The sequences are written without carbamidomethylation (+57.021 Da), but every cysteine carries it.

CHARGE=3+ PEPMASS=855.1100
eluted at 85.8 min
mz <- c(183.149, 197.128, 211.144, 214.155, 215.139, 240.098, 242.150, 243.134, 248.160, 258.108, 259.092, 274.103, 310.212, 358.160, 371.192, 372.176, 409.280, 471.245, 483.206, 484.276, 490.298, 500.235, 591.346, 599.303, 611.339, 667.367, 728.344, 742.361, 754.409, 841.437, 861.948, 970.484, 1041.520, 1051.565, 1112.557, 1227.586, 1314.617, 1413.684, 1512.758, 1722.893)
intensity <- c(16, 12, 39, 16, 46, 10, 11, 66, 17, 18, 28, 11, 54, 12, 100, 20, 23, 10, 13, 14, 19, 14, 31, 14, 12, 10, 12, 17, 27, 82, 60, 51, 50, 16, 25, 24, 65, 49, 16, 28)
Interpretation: IEQIEEVPLVVSDAAESYTK[+114.0429]TK, secure, 99%
Modified residues: a diglycine remnant of ubiquitin on K20
Mass error: +0.7 ppm
Explained intensity: 96%
Fragment ions: y2 = 248.160, y3 = 490.298, y4 = 591.346, y5 = 754.409, y7 = 970.484, y8 = 1041.520, y9 = 1112.557, y10 = 1227.586, y11 = 1314.617, y12 = 1413.684, y13 = 1512.758, y15++ = 861.948, b2 = 243.134, b3 = 371.192, b4 = 484.276, b6 = 742.361, b7 = 841.437, b9 = 1051.565, b16 = 1722.893, a2 = 215.139, PL-CO internal = 183.149, VP internal = 197.128, PL internal = 211.144, QI-CO internal = 214.155, EQ-H2O internal = 240.098, QI internal = 242.150, EQ internal = 258.108, EE internal = 259.092, SDA internal = 274.103, VPL internal = 310.212, EEV internal = 358.160, IEE internal = 372.176, VPLV internal = 409.280, IEEV internal = 471.245, EQIE internal = 500.235, PLVVSD internal = 611.339

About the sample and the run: This sample is of Phaffia rhodozyma origin. Recorded for this sample: strain: CBS 6938; material: cells; time: 12 h culture; extract: K-ε-GG ubiquitin remnant peptide enrichment. Protease for the digest: trypsin. Fragment spectra were generated by HCD and measured on Q Exactive HF-X.